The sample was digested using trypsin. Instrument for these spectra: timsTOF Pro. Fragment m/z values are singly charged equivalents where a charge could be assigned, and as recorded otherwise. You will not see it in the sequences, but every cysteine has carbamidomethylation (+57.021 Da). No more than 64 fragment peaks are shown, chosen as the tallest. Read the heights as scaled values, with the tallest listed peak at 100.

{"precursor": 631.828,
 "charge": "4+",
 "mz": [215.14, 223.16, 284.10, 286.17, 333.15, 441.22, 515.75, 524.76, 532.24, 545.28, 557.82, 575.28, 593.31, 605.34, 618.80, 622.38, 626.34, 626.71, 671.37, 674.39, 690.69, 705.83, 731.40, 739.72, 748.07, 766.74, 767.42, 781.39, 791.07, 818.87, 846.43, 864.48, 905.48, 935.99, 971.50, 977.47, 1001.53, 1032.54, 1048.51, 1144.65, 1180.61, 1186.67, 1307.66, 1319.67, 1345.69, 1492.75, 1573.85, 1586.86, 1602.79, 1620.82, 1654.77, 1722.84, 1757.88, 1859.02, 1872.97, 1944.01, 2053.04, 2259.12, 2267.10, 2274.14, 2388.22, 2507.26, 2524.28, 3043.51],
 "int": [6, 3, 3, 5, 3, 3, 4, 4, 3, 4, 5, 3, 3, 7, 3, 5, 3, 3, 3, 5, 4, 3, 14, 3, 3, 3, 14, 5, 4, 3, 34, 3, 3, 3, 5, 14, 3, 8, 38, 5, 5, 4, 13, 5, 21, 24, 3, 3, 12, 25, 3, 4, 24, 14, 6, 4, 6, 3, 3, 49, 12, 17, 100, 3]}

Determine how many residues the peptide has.
It contains 21 residues.

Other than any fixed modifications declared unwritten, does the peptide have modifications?
Negative.

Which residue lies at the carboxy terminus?
It is arginine (R).

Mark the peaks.
223.16 [a2]; 333.15 [int GFQ]; 557.82 [y9++]; 605.34 [y5-NH3]; 622.38 [y5]; 690.69 [y17+++]; 705.83 [b12++]; 739.72 [y18+++]; 767.42 [b7]; 864.48 [y7]; 935.99 [y15++]; 971.50 [y16++]; 1001.53 [y8]; 1032.54 [b9]; 1345.69 [y11]; 1492.75 [y12]; 1620.82 [y13]; 1757.88 [y14]; 2053.04 [y17-NH3]; 2274.14 [y19]; 2524.28 [parent]

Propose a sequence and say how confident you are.
HIGFQALHQFCALHNQPPRPR
Probability: 99%
Other possibilities: none

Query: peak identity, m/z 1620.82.
For m/z 1620.82, the assignment is y13: the last 13 residues (QFCALHNQPPRPR), charge 1+.

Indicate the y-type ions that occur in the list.
y5, y7, y8, y9, y11, y12, y13, y14, y15, y16, y17, y18 and y19.